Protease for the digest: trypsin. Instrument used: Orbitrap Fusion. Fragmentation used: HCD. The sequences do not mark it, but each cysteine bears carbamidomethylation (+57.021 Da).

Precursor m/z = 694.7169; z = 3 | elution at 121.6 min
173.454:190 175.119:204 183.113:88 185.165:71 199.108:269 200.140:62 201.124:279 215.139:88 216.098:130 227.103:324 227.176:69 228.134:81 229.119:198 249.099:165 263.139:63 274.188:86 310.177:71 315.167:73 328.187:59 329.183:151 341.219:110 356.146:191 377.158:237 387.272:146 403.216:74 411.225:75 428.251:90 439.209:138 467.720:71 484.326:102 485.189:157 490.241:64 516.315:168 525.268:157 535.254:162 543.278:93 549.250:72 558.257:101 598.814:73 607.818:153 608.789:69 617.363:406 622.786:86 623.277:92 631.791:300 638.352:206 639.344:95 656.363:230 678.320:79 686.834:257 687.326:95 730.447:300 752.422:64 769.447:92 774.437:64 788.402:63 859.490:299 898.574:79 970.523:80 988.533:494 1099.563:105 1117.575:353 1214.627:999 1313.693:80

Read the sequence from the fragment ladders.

For the precursor at m/z 694.7169 in charge state 3+, the neutral mass is 2081.129 Da.

y ladder as read from the C-terminus, with water plus a proton (19.018) as the base:
y1 175.119: +156.101 = R
y2 274.188: +99.069 = V
y3 387.272: +113.084 = L/I
y4 516.315: +129.043 = E
y5 617.363: +101.048 = T
y6 730.447: +113.084 = L/I
y7 859.490: +129.043 = E
y8 988.533: +129.043 = E
y9 1117.575: +129.042 = E
y10 1214.627: +97.052 = P
y11 1313.693: +99.066 = V
Remaining mass between the last y ion and MH+: 768.44 = a stretch that the mass alone does not identify

b ions in order from the N-terminus, measured from a proton (1.007):
b2 229.119: +228.112 = possibly D + L/I, or E + V, or M + P (order not shown)
b3 328.187: +99.068 = V
b5 543.278: +215.091 = possibly N + T, or Q + S (order not shown)
b6 656.363: +113.085 = L/I
b7 769.447: +113.084 = L/I

From these steps alone: <228.112>V<215.091>LLVPEEELTELVR. Mass does not tell L from I, so L stands for either.

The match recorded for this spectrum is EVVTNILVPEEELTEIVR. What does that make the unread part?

228.112 = EV (calculated 228.111)
215.091 = TN (calculated 215.091)
Peptide mass: 2081.126 Da (calculated).

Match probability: 0.99
Peaks accounted for:
y1: 175.12
y2: 274.19
y3: 387.27
y4: 516.32
y5: 617.36
y6: 730.45
y7: 859.49
y8: 988.53
y9: 1117.58
y10: 1214.63
y10++: 607.82
y11: 1313.69
b2: 229.12
b3: 328.19
b5: 543.28
b6: 656.36
b7: 769.45
y8-H2O: 970.52
y9-H2O: 1099.56
y10-H2O++: 598.81
b3-H2O: 310.18
b4-H2O: 411.23
b5-H2O: 525.27
b6-H2O: 638.35
b7-NH3: 752.42
a2: 201.12
int. PE-CO: 199.11
int. NI-CO: 200.14
int. LT: 215.14
int. TN: 216.10
int. PE: 227.10
int. IL: 227.18
int. NI: 228.13
int. VTN: 315.17
int. TNI: 329.18
int. NIL: 341.22
int. PEE: 356.15
int. VTNI: 428.25
int. PEEE: 485.19